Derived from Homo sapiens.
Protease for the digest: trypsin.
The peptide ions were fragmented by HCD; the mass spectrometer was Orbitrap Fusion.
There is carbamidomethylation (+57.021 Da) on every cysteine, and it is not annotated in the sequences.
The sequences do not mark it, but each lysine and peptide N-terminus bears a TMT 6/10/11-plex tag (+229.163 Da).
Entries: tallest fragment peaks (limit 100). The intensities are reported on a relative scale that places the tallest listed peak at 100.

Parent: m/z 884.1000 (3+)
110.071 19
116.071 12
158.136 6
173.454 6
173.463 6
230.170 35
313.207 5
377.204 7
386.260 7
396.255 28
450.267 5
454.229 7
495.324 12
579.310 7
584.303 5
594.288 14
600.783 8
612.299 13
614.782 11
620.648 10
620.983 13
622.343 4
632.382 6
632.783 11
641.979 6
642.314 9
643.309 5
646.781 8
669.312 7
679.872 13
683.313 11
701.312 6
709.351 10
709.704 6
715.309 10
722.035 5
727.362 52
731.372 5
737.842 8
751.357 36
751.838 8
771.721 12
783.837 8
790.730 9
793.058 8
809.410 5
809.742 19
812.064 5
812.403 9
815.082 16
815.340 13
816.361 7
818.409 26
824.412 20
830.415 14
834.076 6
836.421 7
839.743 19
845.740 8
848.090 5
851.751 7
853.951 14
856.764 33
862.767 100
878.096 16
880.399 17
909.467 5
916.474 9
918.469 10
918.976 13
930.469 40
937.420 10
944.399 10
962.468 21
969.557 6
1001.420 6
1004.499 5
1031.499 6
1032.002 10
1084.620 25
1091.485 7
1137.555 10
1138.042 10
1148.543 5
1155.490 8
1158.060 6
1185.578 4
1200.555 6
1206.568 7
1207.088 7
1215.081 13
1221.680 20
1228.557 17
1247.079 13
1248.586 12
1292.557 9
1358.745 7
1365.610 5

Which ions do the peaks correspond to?
| m/z | ion |
|---|---|
| 110.07 | imm. H |
| 116.07 | y1 |
| 230.17 | cleaved tag |
| 377.20 | b1 |
| 450.27 | b2-CH4SO |
| 454.23 | internal PGLGE |
| 579.31 | b3-CH4SO |
| 612.30 | y7-H2O |
| 632.38 | internal HHK |
| 643.31 | b3 |
| 646.78 | b10^2+ |
| 679.87 | y11^2+ |
| 709.35 | y8-H2O |
| 715.31 | b11^2+ |
| 727.36 | y8 |
| 751.36 | b5-CH4SO |
| 783.84 | b12^2+ |
| 853.95 | y15^2+ |
| 862.77 | precursor-CH4SO^3+ |
| 878.10 | precursor-H2O^3+ |
| 880.40 | b6-CH4SO |
| 909.47 | y16-H2O^2+ |
| 918.47 | y16^2+ |
| 918.98 | y16^2+ 13C |
| 937.42 | b7-CH4SO |
| 944.40 | b6 |
| 962.47 | b13^2+ |
| 1001.42 | b7 |
| 1004.50 | y18^2+ |
| 1084.62 | y9 |
| 1137.56 | y20^2+ |
| 1155.49 | b9 |
| 1221.68 | y10 |
| 1228.56 | b10-CH4SO |
| 1292.56 | b10 |
| 1358.75 | y11 |
| 1365.61 | b11-CH4SO |

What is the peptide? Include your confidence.
M(ox)HEGDEGPGHHHKPGLGEGTP
Match confidence: 99%

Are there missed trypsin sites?
None.

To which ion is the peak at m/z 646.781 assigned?
Peak at m/z 646.781, assigned b10^2+: the first 10 residues (MHEGDEGPGH), charge 2+.